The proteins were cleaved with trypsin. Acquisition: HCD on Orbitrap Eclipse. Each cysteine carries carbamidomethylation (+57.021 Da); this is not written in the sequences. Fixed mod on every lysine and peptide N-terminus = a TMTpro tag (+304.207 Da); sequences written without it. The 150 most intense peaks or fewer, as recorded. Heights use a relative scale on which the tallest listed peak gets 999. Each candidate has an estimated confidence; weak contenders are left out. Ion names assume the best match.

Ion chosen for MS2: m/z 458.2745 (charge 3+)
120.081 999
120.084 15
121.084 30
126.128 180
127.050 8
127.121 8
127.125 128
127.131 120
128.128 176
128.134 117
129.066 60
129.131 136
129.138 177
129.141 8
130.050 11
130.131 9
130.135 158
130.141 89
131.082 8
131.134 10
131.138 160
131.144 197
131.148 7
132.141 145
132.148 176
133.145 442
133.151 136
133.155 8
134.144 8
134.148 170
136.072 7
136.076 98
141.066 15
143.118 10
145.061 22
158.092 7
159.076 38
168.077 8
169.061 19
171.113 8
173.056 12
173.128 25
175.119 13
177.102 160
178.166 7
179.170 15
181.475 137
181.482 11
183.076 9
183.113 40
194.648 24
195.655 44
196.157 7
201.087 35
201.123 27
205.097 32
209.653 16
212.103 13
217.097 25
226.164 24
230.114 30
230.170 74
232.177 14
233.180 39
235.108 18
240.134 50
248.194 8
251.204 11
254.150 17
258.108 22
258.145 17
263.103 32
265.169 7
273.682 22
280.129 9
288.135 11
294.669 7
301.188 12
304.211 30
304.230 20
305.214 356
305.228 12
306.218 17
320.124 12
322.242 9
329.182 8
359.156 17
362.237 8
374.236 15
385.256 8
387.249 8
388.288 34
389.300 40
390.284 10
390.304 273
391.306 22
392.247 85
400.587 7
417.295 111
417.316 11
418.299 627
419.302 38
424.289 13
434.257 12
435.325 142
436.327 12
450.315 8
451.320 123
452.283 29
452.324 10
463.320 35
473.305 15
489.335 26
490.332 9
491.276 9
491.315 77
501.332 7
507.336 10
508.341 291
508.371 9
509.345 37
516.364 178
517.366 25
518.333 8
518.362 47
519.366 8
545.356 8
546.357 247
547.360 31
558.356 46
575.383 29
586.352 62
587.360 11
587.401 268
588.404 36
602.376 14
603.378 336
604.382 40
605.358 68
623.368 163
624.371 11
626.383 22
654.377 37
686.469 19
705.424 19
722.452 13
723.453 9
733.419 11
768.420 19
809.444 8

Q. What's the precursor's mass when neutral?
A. 1371.802 Da, obtained as 3 × (m/z − 1.00728).

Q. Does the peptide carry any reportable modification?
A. None.

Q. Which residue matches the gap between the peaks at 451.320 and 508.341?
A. A residue mass of 57.021, that of glycine (G), matches the observed gap of 57.021.

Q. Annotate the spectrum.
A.
- 451.320: y1 +K
- 226.164: y1^2
- 508.341: y2 +G
- 623.368: y3 +D
- 418.299: b1 +L
- 546.357: b2 +Q
- 603.378: b3 +G
- 490.332: y2-H2O
- 491.315: y2-NH3
- 605.358: y3-H2O
- 809.444: y5-H2O
- 586.352: b3-NH3
- 733.419: b4-NH3
- 390.304: a1
- 518.362: a2
- 575.383: a3
- 145.061: int DG-CO
- 173.056: int DG
- 177.102: int GF-CO
- 205.097: int GF
- 235.108: int FD-CO
- 263.103: int FD
- 320.124: int GFD
- 120.081: Imm-F
- 305.214: cleaved tag
- 126.128: reporter ion
- 127.121: reporter ion
- 127.125: reporter ion
- 127.131: reporter ion
- 128.128: reporter ion
- 128.134: reporter ion
- 129.131: reporter ion
- 129.138: reporter ion
- 129.141: reporter ion
- 130.131: reporter ion
- 130.135: reporter ion
- 130.141: reporter ion
- 131.134: reporter ion
- 131.138: reporter ion
- 131.144: reporter ion
- 131.148: reporter ion
- 132.141: reporter ion
- 132.148: reporter ion
- 133.145: reporter ion
- 133.151: reporter ion
- 133.155: reporter ion
- 134.144: reporter ion
- 134.148: reporter ion
- 121.084: Imm-F+i
- 306.218: cleaved tag+i
- 391.306: a1+i
- 419.302: b1+i
- 452.324: y1+i
- 509.345: y2+i
- 519.366: a2+i
- 547.360: b2+i
- 587.360: b3-NH3+i
- 604.382: b3+i
- 624.371: y3+i

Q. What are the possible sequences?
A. LQGFDGK (prob. 0.95)

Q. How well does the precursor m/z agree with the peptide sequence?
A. By calculation the m/z is 458.2742, which means an error of +0.7 ppm.

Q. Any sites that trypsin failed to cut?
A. Zero missed sites.

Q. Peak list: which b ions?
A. b1, b2 and b3.